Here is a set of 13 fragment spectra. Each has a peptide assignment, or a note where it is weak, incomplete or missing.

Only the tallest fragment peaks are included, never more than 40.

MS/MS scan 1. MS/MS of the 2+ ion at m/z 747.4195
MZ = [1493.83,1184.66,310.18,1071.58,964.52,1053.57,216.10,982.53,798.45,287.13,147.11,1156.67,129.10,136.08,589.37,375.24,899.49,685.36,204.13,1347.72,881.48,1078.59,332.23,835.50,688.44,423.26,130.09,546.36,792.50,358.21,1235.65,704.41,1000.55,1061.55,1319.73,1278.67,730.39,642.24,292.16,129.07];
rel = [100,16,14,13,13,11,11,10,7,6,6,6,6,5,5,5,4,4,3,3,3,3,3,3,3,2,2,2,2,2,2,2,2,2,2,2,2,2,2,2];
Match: RQE[+57.0215]TLLTTAIYK (about even, 60%); or [+57.0215]-RQETLLTTAIYK (less likely, 10%)
These differ only in where the modification sits.
Measured neutral mass: 1492.824 Da
Identified fragments, assuming the first:
- 129.10: y1-H2O
- 130.09: y1-NH3
- 136.08: immonium Y
- 147.11: y1
- 292.16: y2-H2O
- 310.18: y2
- 423.26: y3
- 685.36: b5
- 798.45: b6
- 881.48: b7-H2O
- 899.49: b7
- 982.53: b8-H2O
- 1000.55: b8
- 1053.57: b9-H2O
- 1071.58: b9
- 1156.67: a10
- 1184.66: b10
- 1319.73: y11-H2O
- 1347.72: b11
- 1493.83: precursor

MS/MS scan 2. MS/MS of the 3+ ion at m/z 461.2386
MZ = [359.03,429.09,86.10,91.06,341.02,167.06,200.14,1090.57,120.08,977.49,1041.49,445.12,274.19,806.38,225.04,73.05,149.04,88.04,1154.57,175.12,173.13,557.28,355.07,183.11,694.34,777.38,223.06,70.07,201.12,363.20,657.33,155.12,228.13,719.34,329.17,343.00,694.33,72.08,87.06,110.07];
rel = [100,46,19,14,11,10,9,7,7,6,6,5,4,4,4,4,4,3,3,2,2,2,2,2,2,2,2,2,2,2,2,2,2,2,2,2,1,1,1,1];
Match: NLLSLM[+15.9949]HH[+57.0215]STR (more likely than not, 70%)
Measured neutral mass: 1380.694 Da
Identified fragments:
- 86.10: immonium L/I
- 87.06: a1
- 110.07: immonium H
- 175.12: y1
- 200.14: a2
- 228.13: b2
- 363.20: y3
- 557.28: y4
- 694.33: y5
- 777.38: y6-CH4SO
- 977.49: y8-CH4SO
- 1041.49: y8
- 1090.57: y9-CH4SO
- 1154.57: y9

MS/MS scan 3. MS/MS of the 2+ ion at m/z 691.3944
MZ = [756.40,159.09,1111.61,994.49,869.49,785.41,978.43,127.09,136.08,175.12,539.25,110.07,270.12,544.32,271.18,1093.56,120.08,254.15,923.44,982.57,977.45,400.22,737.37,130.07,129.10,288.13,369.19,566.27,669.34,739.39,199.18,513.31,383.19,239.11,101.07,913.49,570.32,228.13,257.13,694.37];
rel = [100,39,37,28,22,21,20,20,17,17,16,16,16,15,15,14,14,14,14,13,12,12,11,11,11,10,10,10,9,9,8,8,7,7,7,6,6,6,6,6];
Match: VK[+43.0058]ELLPDLQQR (more likely than not, 80%); or [+43.0058]-VKELLPDLQQR (less likely, 5%)
These differ only in where the modification sits.
Measured neutral mass: 1380.774 Da
Identified fragments, assuming the first:
- 101.07: immonium Q
- 175.12: y1
- 254.15: b2-NH3
- 257.13: internal QQ
- 271.18: b2
- 383.19: b3-NH3
- 400.22: b3
- 513.31: b4
- 544.32: y4
- 756.40: y6
- 869.49: y7
- 982.57: y8
- 1111.61: y9

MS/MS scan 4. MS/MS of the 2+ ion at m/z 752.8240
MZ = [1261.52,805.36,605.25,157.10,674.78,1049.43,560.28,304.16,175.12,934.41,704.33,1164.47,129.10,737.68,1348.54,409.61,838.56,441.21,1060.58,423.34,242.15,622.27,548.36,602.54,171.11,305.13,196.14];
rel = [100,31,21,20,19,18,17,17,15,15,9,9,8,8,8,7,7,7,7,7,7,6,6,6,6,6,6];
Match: GVSPDDETVED[+57.0215]ER (about even, 40%); or GVSPDDETVE[+57.0215]DER (less likely, 35%)
These differ only in where the modification sits.
Measured neutral mass: 1503.633 Da
Identified fragments, assuming the first:
- 129.10: a2
- 157.10: b2
- 175.12: y1
- 304.16: y2
- 605.25: y4
- 674.78: y11 2+
- 704.33: y5
- 805.36: y6
- 934.41: y7
- 1049.43: y8
- 1164.47: y9
- 1261.52: y10
- 1348.54: y11

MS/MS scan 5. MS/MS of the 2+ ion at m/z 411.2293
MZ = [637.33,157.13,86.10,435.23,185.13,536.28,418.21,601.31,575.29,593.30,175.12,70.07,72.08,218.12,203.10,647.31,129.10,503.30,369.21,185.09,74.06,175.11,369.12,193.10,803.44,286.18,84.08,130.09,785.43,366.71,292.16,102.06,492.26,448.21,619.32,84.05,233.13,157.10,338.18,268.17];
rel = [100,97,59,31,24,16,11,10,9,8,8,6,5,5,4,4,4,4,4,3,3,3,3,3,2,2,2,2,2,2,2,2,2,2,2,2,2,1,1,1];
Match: AITTPYR (almost certain, 99%)
Measured neutral mass: 820.444 Da
Identified fragments:
- 70.07: immonium P
- 74.06: immonium T
- 86.10: immonium L/I
- 157.13: a2
- 175.11: internal TT-CO
- 175.12: y1
- 185.09: internal TT-H2O
- 185.13: b2
- 203.10: internal TT
- 268.17: b3-H2O
- 286.18: b3
- 338.18: y2
- 366.71: y6-H2O 2+
- 369.21: b4-H2O
- 418.21: y3-NH3
- 435.23: y3
- 536.28: y4
- 619.32: y5-H2O
- 637.33: y5

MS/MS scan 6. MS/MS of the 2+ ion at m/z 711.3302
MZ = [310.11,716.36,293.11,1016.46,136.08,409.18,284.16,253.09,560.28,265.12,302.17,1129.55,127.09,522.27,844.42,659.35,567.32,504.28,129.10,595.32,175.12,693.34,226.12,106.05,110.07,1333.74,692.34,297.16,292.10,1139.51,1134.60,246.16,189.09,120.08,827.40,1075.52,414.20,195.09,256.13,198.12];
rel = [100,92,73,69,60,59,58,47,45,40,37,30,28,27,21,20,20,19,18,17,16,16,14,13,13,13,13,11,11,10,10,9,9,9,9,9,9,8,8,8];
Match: YELGDQPDTEVR (almost certain, 99%)
Measured neutral mass: 1420.646 Da
Identified fragments:
- 136.08: immonium Y
- 175.12: y1
- 265.12: a2
- 293.11: b2
- 414.20: y7-NH3 2+
- 504.28: y4
- 716.36: y6
- 827.40: y7-NH3
- 844.42: y7
- 1016.46: y9
- 1129.55: y10

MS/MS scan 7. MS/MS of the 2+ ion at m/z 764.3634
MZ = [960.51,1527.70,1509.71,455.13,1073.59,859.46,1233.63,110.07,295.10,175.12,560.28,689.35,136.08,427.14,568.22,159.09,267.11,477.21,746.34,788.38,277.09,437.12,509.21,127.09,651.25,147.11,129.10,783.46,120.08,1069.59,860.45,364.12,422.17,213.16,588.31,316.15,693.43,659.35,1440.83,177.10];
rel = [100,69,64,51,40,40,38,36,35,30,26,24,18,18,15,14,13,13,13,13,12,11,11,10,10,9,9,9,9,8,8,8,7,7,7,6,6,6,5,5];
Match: [+27.9949]-EHC[+57.0215]ITGITANVER (highly likely, 85%)
Measured neutral mass: 1526.712 Da
Identified fragments:
- 110.07: immonium H
- 175.12: y1
- 267.11: a2
- 277.09: b2-H2O
- 295.10: b2
- 427.14: a3
- 437.12: b3-H2O
- 455.13: b3
- 568.22: b4
- 588.31: y5
- 651.25: b5-H2O
- 689.35: y6
- 859.46: y8
- 960.51: y9
- 1073.59: y10
- 1233.63: y11

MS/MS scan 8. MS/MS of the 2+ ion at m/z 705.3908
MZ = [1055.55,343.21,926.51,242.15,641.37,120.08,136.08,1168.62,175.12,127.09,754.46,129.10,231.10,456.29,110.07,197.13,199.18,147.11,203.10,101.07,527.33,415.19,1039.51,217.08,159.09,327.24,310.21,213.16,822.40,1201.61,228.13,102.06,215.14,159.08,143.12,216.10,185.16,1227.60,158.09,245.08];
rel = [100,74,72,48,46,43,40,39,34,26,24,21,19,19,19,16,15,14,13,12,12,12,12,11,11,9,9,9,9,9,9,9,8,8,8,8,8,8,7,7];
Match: AGLLED[+57.0215]LNALPAR (more likely than not, 75%)
Measured neutral mass: 1408.767 Da
Identified fragments:
- 101.07: a2
- 102.06: immonium E
- 158.09: y1-NH3
- 175.12: y1
- 228.13: internal LN
- 242.15: b3
- 343.21: y3
- 415.19: internal LED[+57.0215]
- 456.29: y4
- 527.33: y5
- 641.37: y6
- 754.46: y7
- 926.51: y8
- 1055.55: y9
- 1168.62: y10

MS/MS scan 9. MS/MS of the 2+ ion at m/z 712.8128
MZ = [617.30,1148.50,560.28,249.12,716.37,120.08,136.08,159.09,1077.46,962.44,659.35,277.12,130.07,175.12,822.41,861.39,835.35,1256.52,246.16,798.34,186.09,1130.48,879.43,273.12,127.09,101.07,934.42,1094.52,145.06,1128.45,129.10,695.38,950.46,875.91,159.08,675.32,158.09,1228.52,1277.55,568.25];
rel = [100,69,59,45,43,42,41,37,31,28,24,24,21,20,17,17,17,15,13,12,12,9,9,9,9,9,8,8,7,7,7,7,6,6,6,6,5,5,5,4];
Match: FEADTE[+57.0215]EELER (about even, 60%)
Measured neutral mass: 1423.611 Da
Identified fragments:
- 120.08: immonium F
- 158.09: y1-NH3
- 175.12: y1
- 249.12: a2
- 277.12: b2
- 675.32: y5
- 861.39: y6
- 962.44: y7
- 1077.46: y8
- 1130.48: y9-H2O
- 1148.50: y9
- 1277.55: y10

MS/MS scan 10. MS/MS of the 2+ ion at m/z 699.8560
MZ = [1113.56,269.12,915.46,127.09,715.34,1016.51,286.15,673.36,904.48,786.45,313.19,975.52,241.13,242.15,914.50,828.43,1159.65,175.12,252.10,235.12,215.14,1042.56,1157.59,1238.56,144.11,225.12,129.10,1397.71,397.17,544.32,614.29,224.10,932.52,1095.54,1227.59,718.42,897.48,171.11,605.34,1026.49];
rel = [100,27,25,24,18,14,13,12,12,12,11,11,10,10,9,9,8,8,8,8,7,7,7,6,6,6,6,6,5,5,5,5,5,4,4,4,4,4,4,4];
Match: K[+43.0058]NPTSITFYER (highly likely, 85%)
Measured neutral mass: 1397.697 Da
Identified fragments:
- 144.11: a1
- 175.12: y1
- 215.14: internal IT
- 269.12: b2-NH3
- 286.15: b2
- 614.29: y4
- 715.34: y5
- 828.43: y6
- 915.46: y7
- 1016.51: y8
- 1095.54: b9
- 1113.56: y9

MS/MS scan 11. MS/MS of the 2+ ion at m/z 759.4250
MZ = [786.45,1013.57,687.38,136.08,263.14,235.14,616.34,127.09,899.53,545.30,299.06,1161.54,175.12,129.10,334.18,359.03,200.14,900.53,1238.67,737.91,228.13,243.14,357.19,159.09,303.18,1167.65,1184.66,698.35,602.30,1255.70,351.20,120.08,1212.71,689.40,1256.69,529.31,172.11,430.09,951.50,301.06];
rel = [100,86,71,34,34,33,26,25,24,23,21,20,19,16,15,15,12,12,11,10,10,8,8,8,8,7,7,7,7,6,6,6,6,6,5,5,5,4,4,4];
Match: YVAK[+43.0058]NIVAAGLAER (highly likely, 90%)
Measured neutral mass: 1516.835 Da
Identified fragments:
- 136.08: immonium Y
- 175.12: y1
- 200.14: internal NI-CO
- 228.13: internal NI
- 235.14: a2
- 243.14: internal AK[+43.0058]
- 263.14: b2
- 334.18: b3
- 357.19: y3-H2O
- 545.30: y5
- 602.30: b5-NH3
- 616.34: y6
- 687.38: y7
- 786.45: y8
- 899.53: y9
- 1013.57: y10
- 1167.65: y11-NH3
- 1184.66: y11
- 1238.67: y12-NH3
- 1255.70: y12

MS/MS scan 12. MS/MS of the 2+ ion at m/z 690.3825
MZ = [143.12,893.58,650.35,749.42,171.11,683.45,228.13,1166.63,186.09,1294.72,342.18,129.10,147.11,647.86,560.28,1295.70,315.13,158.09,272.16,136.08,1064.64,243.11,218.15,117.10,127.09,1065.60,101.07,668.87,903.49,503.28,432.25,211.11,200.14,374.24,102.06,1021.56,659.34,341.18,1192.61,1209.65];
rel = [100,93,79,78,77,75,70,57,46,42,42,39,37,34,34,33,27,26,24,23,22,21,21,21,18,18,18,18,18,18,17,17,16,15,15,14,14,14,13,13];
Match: AVTSTK[+43.0058]VFADVAK (highly likely, 90%)
Measured neutral mass: 1378.750 Da
Identified fragments:
- 129.10: y1-H2O
- 143.12: a2
- 147.11: y1
- 171.11: b2
- 200.14: y2-H2O
- 218.15: y2
- 272.16: b3
- 341.18: b4-H2O
- 432.25: y4
- 503.28: y5
- 650.35: y6
- 749.42: y7
- 903.49: y8-NH3
- 1021.56: y9
- 1192.61: y11-NH3
- 1209.65: y11

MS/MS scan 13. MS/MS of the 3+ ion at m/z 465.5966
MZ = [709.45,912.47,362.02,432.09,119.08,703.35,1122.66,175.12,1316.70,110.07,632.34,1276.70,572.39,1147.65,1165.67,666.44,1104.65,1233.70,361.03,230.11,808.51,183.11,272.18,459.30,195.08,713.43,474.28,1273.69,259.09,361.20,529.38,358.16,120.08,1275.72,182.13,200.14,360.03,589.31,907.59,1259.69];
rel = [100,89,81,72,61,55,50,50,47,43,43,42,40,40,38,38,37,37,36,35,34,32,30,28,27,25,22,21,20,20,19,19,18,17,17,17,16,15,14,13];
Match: TQEEVVHILK[+43.0058]R (highly likely, 90%)
Measured neutral mass: 1393.768 Da
Identified fragments:
- 110.07: immonium H
- 175.12: y1
- 230.11: b2
- 358.16: internal EEV
- 459.30: y3
- 572.39: y4
- 709.45: y5
- 808.51: y6
- 907.59: y7
- 1147.65: y9-H2O
- 1165.67: y9
- 1275.72: y10-H2O
- 1276.70: y10-NH3

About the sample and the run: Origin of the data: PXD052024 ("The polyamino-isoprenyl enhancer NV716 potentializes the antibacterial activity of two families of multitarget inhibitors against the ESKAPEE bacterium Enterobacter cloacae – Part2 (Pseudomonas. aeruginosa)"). Organism(s): Pseudomonas aeruginosa BWHPSA046. Target proteins of the cyclophostin/cyclipostin analog inhibitor probe CyC32yne were captured from a total lysate of Pseudomonas aeruginosa PAO1 by click-chemistry activity-based protein profiling. Probe-treated lysate was compared with a DMSO control lysate by label-free proteomics. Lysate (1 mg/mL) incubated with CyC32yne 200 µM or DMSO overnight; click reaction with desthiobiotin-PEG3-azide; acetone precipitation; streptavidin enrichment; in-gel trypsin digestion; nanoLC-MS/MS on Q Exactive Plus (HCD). Digestion protease: trypsin. MS instrument: Q Exactive Plus. Where isotope peaks gave a fragment's charge, it was converted to its singly charged m/z.